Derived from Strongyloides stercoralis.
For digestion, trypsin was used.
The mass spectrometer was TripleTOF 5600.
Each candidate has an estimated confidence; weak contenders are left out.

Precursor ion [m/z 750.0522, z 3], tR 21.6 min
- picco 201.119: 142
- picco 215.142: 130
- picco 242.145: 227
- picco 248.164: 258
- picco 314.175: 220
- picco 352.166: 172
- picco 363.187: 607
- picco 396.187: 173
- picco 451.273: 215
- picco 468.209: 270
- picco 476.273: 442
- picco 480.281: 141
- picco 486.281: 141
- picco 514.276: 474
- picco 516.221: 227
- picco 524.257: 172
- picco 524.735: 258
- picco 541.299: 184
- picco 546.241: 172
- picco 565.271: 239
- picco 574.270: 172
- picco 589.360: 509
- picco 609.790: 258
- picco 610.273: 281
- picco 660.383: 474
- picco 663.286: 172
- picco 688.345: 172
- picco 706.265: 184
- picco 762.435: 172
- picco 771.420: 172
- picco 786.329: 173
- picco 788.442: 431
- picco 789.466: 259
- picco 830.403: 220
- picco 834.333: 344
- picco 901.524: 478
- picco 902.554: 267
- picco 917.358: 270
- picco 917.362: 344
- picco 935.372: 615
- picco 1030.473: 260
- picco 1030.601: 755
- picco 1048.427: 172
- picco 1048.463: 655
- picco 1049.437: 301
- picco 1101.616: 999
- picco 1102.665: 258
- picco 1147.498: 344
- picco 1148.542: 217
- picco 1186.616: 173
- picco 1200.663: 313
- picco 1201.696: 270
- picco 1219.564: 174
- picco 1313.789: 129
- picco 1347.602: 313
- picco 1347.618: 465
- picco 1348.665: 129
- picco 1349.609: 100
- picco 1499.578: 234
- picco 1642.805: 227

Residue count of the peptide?
19 amino acid residues.

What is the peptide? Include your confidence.
MREEC(+57.02)QTLVAELQALLDTK
Est. probability: 0.99

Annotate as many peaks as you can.
248.164 y(2), 314.175 internal-AEL, 363.187 y(3), 451.273 y(8) 2+, 476.273 y(4), 516.221 b(8)-NH3 2+, 524.735 b(8) 2+, 546.241 b(4), 565.271 b(9)-H2O 2+, 574.270 b(9) 2+, 589.360 y(5), 609.790 b(10) 2+, 660.383 y(6), 706.265 b(5), 771.420 y(7)-NH3, 788.442 y(7), 830.403 b(14) 2+, 834.333 b(6), 901.524 y(8), 917.362 b(7)-H2O, 935.372 b(7), 1048.463 b(8), 1101.616 y(10), 1200.663 y(11), 1313.789 y(12), 1347.602 b(11)